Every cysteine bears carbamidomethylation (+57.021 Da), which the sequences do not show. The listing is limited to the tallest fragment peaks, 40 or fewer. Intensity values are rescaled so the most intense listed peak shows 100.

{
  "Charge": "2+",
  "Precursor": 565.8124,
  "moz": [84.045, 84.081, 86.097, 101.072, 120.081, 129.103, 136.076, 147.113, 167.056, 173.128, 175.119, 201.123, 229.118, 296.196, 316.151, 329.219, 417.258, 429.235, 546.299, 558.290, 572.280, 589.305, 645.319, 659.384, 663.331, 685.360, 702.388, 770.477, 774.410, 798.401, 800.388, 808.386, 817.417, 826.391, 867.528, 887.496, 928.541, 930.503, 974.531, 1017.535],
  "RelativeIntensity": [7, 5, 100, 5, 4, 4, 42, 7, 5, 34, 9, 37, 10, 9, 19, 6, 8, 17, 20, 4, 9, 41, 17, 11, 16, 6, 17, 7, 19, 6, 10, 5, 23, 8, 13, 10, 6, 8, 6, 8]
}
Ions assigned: 175.119 = y(1); 417.258 = y(3); 589.305 = y(5); 702.388 = y(6); 817.417 = y(7); 930.503 = y(8); 1017.535 = y(9); 201.123 = b(2); 429.235 = b(4); 572.280 = y(5)-NH3; 685.360 = y(6)-NH3; 800.388 = y(7)-NH3; 296.196 = b(3)-H2O; 173.128 = a(2); 229.118 = int LD; 316.151 = int SLD; 86.097 = immonium L/I
Interpretation: LSLDIGDAK(carb)R
Match confidence: highly likely
Close rivals: none in contention
Calculated monoisotopic mass: 1129.6091 Da; Precursor mass error: +1.0 ppm; Matched intensity: 61%; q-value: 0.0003; Protein: Methionine--tRNA ligase (metG, Q9HYC7); Observed mass: 1129.610 Da; Order not shown by the fragments: G6-D7, A8-K9

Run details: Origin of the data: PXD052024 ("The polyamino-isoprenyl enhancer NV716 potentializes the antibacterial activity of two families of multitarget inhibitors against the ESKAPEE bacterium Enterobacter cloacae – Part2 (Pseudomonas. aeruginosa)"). The sample comes from Pseudomonas aeruginosa BWHPSA046. Recorded for this sample: strain: PAO1; material: total cell lysate; extract: streptavidin enrichment of desthiobiotin-clicked proteins. The protease here was trypsin. Instrument = Q Exactive Plus. Fragment m/z values are singly charged equivalents where a charge could be assigned, and as recorded otherwise.